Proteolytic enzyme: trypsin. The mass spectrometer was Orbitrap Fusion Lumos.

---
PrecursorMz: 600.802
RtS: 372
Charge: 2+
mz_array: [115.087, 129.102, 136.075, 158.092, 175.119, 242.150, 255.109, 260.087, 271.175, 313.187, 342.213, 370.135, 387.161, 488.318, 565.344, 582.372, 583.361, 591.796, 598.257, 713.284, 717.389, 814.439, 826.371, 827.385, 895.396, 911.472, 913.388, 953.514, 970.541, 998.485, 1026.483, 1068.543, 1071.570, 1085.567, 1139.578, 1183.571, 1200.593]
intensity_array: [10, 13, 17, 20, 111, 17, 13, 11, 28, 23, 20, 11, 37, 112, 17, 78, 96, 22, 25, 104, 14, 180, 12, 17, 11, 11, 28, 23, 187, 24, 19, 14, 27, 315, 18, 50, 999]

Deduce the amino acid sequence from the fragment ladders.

For precursor m/z 600.802 and charge 2+: neutral mass 1199.589 Da.

In the y series, reading runs from the C-terminus and begins at water plus a proton (19.018):
y1 175.119: +156.101 = R
y? 488.318: +313.199 = a stretch that the mass alone does not identify
y? 717.389: +229.071 = maybe D + N; order not shown
y? 814.439: +97.050 = P
y? 970.541: +156.102 = R
y? 1085.567: +115.026 = D
Last y -> MH+ (whole peptide): 115.03 = D

The b ladder begins at 1.007 (a proton) and is read from the N-terminus:
b? 387.161: +386.154 = a stretch that the mass alone does not identify
b? 598.257: +211.096 = maybe N + P; order not shown
b? 713.284: +115.027 = D
b? 826.371: +113.087 = L/I
b? 1026.483: +200.112 = maybe L/I + S, or T + V; order not shown
Remainder from the last b ion to MH+ minus water: 156.10 = R

b 598.257 plus y 717.389 differs from the neutral mass plus two protons by 114.04 = N

What the steps support is DDRPNDL[200.112]R; they leave the rest open. Any L could be I.

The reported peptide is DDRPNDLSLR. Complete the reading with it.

SL weighs 200.116, for the gap of 200.112.
The peptide's calculated mass is 1199.589 Da.

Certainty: 99%
Peak labels:
* 1200.593 = prec
* 1085.567 = y9
* 970.541 = y8
* 814.439 = y7
* 488.318 = y4
* 175.119 = y1
* 713.284 = b6
* 387.161 = b3
* 271.175 = y2-NH3
* 598.257 = b5
* 998.485 = a9
* 953.514 = y8-NH3
* 591.796 = prec-H2O++
* 158.092 = y1-NH3
* 1026.483 = b9
* 717.389 = y6
* 1068.543 = y9-NH3
* 826.371 = b7
* 370.135 = b3-NH3
* 895.396 = b8-H2O